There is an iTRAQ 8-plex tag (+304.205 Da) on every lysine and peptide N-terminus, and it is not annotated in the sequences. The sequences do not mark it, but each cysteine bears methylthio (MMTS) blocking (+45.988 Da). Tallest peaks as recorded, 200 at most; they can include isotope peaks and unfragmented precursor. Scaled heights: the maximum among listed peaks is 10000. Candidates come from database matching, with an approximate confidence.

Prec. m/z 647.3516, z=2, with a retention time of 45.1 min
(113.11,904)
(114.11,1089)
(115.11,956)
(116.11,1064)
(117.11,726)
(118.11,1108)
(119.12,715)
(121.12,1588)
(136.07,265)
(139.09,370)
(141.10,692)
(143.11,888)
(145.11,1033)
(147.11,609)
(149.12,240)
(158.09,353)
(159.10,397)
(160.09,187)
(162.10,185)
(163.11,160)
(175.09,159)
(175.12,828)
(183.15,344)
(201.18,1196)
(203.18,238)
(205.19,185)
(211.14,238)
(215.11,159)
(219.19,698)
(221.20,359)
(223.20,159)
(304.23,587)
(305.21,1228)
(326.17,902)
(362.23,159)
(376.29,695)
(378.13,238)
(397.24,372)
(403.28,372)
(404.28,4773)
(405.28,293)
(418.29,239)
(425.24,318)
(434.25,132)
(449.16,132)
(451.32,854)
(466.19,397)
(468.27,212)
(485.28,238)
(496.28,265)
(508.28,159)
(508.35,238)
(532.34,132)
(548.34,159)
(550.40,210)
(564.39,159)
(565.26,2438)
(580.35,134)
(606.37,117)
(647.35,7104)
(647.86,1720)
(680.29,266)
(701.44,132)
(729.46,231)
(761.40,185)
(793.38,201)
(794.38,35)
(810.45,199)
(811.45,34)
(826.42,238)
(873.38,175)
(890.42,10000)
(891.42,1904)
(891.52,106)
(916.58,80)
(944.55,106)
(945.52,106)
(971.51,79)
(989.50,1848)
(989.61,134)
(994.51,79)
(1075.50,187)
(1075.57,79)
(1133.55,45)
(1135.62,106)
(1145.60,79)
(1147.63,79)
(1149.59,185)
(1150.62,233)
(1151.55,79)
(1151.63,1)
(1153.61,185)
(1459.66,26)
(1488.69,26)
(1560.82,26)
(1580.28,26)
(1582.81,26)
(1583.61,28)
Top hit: VPLDVACAR 99%
Mods: only the fixed ones
Formula: C48[13C]7H96N15[15N]O15S2
Calculated monoisotopic mass: 1292.6888 Da
Mass error: -0.1 ppm
Explained intensity: 69%
Backbone bonds with an ion: 6 of 8
Protein match: Plectin (PLEC, Q15149)
Location: 3289-3297
Measured neutral mass: 1292.689 Da
Peak annotations:
mz,ion
113.11,tag reporter
114.11,tag reporter
115.11,tag reporter
116.11,tag reporter
117.11,tag reporter
118.11,tag reporter
119.12,tag reporter
121.12,tag reporter
158.09,y1-NH3
175.12,y1
183.15,internal PL-CO
211.14,internal PL
326.17,internal PLD
376.29,a1
378.13,y3-NH3
404.28,b1
425.24,internal PLDV
449.16,y4-NH3
466.19,y4
496.28,internal PLDVA
565.26,y5
647.35,parent^2
647.86,parent^2 iso1
680.29,y6
729.46,b4
793.38,y7
794.38,y7 iso1
890.42,y8
891.42,y8 iso1

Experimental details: Biological source: Homo sapiens. Recorded for this sample: strain: Calu-3; material: cells. enzyme=trypsin. Data acquired on TripleTOF 5600.